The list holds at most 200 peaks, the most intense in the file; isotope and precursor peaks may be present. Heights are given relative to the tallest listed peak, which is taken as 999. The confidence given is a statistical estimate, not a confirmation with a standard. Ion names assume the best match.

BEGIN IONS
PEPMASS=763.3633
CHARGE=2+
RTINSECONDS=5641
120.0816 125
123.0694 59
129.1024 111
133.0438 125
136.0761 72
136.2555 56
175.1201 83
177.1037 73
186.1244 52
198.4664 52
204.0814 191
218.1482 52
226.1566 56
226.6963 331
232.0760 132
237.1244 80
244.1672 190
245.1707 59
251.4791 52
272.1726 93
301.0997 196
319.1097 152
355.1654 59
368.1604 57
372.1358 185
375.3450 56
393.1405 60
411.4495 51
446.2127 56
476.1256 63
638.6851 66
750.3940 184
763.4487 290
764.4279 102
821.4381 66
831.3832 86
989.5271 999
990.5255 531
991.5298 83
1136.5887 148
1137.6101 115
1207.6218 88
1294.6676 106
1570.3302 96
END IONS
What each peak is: 175.1201 (y1 +R), 272.1726 (y2 +P), 750.3940 (y6), 821.4381 (y7 +A), 989.5271 (y9 +PA), 1136.5887 (y10 +F), 1207.6218 (y11 +A), 1294.6676 (y12 +S), 232.0760 (b2 +C[+57.0215]A), 319.1097 (b3 +S), 301.0997 (b3-H2O), 372.1358 (b4-H2O), 133.0438 (a1), 204.0814 (a2), 120.0816 (immonium F), 136.0761 (immonium Y), 990.5255 (y9 13C), 991.5298 (y9 13C2)
Ranked matches:
* C[+57.0215]ASAFPAAPAFYPR, confident
Calculated monoisotopic mass: 1524.7184 Da; Precursor error: -4.1 ppm; Intensity explained: 60%; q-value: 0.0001; From protein: Homeobox protein Nkx-2.5 (NKX2-5, P52952); Residues: 82-95; Observed mass: 1524.712 Da

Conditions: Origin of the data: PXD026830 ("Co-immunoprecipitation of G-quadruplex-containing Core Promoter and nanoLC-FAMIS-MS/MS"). Species: Homo sapiens. Conditions of this sample: strain: HEK293T; material: nuclear extract; extract: pull-down with biotinylated G4-containing core promoter DNA; treatment: vehicle (DMSO). Cleaved with trypsin. Fragmentation by HCD; spectra measured on Orbitrap Exploris 480.